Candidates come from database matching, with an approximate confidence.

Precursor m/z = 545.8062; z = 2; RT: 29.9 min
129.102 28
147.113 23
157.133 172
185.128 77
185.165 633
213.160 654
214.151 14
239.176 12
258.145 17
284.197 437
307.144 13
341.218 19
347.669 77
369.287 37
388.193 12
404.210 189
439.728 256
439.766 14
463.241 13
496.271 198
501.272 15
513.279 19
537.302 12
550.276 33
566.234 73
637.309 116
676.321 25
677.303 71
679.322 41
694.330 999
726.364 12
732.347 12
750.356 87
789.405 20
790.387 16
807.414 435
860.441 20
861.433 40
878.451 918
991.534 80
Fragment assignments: y1 at 147.113, y2 at 307.144, y3 at 463.241, y4 at 550.276, y5 at 637.309, y6 at 694.330, y6 2+ at 347.669, y7 at 807.414, y7 2+ at 404.210, y8 at 878.451, y8 2+ at 439.728, y9 at 991.534, y9 2+ at 496.271, b2 at 213.160, b3 at 284.197, y1-H2O at 129.102, y6-H2O at 676.321, y6-NH3 at 677.303, y7-H2O at 789.405, y7-NH3 at 790.387, y8-H2O at 860.441, a2 at 185.165, internal LA-CO at 157.133, internal LA at 185.128, internal IGS at 258.145, internal GSSR at 388.193
Possible peptides:
1. VLAIGSSRC[Carbamidomethyl]K [99%]
Mods: carbamidomethylation on C9 | Molecular formula: C45H83N15O14S | Theoretical neutral mass: 1089.5965 Da | Error: +1.3 ppm | Order taken from the database: none

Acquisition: Protein cleavage by trypsin. Fragmentation by HCD; spectra measured on Orbitrap Exploris 480.